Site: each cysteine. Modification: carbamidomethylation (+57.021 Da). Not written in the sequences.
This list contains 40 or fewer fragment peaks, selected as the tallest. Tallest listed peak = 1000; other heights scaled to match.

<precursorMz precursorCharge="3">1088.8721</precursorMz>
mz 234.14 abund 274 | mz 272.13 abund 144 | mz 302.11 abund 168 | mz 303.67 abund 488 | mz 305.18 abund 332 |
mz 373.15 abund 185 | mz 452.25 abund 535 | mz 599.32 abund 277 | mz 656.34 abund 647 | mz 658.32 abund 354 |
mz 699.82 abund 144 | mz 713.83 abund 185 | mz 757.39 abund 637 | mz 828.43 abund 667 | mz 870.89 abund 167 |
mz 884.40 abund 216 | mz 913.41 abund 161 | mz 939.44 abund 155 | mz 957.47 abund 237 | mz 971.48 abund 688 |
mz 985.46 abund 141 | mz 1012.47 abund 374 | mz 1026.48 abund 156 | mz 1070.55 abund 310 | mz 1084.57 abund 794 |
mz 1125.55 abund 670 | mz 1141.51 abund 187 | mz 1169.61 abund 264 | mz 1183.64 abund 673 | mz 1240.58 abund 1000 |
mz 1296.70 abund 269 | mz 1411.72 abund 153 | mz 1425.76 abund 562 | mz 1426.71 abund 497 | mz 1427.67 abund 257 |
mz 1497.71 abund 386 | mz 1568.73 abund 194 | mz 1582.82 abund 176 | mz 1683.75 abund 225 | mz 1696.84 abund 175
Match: VSAERDPEQIDWAADGVEIVLE[Methyl]ATGFFASK - high
Mods: methylation on E22 | Theoretical neutral mass: 3263.5986 Da | Error: -1.3 ppm | Share of listed intensity explained: 72% | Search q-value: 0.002 | Organism: Streptococcus mutans
Marked peaks:
234.14 y2
305.18 y3
452.25 y4
599.32 y5
656.34 y6
757.39 y7
828.43 y8
971.48 y9
1084.57 y10
1183.64 y11
1296.70 y12
1425.76 y13
658.32 b6
884.40 b8
1012.47 b9
1125.55 b10
1240.58 b11
713.83 b12^2+
1568.73 b14
1683.75 b15
870.89 b16^2+
272.13 internal DGV
302.11 internal DW
373.15 internal DWA

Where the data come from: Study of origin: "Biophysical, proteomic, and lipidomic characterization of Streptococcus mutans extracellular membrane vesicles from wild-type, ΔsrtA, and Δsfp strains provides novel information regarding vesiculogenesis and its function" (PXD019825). The sample material stems from Streptococcus mutans serotype C. Sample details: material: cytoplasmic membrane; medium: Terleckyj defined medium; genotype: wild type. The digesting enzyme was trypsin. The instrument was Q Exactive HF.